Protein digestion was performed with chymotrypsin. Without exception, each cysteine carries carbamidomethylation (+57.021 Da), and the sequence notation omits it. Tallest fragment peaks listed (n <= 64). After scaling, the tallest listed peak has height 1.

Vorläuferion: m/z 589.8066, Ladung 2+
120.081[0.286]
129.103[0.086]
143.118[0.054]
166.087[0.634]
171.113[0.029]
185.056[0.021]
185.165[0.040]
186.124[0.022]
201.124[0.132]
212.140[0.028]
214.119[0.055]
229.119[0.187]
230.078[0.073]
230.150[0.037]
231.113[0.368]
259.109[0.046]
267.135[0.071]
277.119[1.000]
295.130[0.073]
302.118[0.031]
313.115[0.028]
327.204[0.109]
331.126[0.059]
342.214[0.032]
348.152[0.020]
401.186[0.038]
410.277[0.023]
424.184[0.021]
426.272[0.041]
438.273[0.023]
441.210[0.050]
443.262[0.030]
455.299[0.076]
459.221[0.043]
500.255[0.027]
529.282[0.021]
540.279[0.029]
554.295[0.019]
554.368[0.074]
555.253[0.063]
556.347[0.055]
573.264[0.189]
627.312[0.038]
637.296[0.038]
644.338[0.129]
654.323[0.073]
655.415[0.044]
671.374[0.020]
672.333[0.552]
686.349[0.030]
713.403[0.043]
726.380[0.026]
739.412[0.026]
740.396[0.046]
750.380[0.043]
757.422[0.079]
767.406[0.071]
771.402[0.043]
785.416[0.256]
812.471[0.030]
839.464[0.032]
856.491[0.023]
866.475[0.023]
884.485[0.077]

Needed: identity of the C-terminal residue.
Phenylalanine, i.e. F.

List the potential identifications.
* DNTKNVLVEF (confidence 99%)

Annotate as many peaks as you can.
166.087 is y1, 295.130 is y2, 230.078 is b2, 331.126 is b3, 459.221 is b4, 573.264 is b5, 672.333 is b6, 785.416 is b7, 884.485 is b8, 277.119 is y2-H2O, 313.115 is b3-H2O, 441.210 is b4-H2O, 555.253 is b5-H2O, 654.323 is b6-H2O, 767.406 is b7-H2O, 866.475 is b8-H2O, 644.338 is a6, 757.422 is a7, 856.491 is a8, 186.124 is internal NV-CO, 201.124 is internal VE-CO, 212.140 is internal TK-H2O, 214.119 is internal NV, 229.119 is internal VE, 230.150 is internal TK, 327.204 is internal NVL, 342.214 is internal KNV, 426.272 is internal NVLV, 443.262 is internal TKNV, 455.299 is internal KNVL, 120.081 is immonium F

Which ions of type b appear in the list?
b2, b3, b4, b5, b6, b7 and b8.

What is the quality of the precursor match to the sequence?
A theoretical m/z of 589.8062 puts the error at +0.6 ppm.